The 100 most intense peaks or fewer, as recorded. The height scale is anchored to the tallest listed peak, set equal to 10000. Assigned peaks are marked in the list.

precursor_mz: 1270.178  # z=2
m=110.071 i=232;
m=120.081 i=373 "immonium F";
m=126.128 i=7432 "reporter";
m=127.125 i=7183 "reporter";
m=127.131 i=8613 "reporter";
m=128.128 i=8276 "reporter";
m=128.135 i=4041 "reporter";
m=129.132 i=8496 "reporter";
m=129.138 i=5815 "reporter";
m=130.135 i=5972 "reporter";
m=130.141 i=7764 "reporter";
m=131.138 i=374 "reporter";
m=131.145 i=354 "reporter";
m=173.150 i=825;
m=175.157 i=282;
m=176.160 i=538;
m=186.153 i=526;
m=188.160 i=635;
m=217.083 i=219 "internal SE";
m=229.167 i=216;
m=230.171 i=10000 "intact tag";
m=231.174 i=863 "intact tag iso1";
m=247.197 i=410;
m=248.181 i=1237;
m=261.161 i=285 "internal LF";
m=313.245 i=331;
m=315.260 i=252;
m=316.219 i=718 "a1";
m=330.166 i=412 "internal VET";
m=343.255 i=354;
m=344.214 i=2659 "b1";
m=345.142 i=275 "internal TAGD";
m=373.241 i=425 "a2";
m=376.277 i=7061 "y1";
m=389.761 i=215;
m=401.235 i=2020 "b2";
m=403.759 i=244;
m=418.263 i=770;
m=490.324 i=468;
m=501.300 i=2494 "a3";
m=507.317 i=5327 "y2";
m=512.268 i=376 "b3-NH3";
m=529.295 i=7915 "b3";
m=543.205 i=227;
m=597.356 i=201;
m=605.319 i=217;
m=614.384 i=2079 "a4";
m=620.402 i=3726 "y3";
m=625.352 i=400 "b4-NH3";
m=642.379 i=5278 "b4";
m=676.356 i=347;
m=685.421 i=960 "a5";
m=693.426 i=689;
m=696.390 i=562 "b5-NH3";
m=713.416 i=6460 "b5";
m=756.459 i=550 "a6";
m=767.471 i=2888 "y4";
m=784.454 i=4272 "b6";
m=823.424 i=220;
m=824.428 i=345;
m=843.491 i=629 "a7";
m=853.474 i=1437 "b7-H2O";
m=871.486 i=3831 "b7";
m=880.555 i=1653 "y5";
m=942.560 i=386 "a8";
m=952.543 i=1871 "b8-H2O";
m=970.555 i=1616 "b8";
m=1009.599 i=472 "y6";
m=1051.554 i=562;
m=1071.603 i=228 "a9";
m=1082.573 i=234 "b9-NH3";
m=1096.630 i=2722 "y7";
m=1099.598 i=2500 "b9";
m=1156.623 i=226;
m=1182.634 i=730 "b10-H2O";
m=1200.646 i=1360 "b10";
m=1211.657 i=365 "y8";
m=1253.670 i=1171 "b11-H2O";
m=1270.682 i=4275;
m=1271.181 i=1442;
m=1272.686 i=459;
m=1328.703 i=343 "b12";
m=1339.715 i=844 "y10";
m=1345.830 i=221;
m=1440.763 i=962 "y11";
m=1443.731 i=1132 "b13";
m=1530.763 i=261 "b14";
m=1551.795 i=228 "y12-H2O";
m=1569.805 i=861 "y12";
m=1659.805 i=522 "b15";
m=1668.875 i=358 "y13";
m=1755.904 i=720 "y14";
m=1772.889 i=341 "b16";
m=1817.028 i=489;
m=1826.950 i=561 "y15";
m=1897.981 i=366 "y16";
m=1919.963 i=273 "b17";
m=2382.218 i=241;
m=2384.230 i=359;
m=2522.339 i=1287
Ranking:
#1 (tmt)-NGQLAASVETAGDSELFLMK(tmt): high
Modifications: a TMT 6/10/11-plex tag on the N-terminus and a TMT 6/10/11-plex tag on K20 | Formula: C105[13C]8H185N25[15N]2O36S | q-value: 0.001 | Protein: Fascin (FSCN1, Q16658) | Position in protein: 360-379 | Protein's organism: Homo sapiens | Neutral mass: 2538.341 Da | Order not shown by the fragments: A11-G12

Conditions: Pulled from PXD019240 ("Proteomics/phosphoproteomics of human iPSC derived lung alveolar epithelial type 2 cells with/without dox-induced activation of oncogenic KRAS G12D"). This one is from Homo sapiens. The sample: strain: iPSC line with NKX2-1 GFP and SFTPC tdTomato reporters; material: iPSC-derived alveolar epithelial type 2 cells; genotype: doxycycline-inducible KRAS G12D in AAVS1; extract: whole proteome; tmt mix: doxycycline vs vehicle. The peptides come from proteins digested with trypsin. Data were collected on Q Exactive HF-X. These are deconvoluted peaks, so an ion of higher charge, the precursor included, can appear at its 1+ m/z.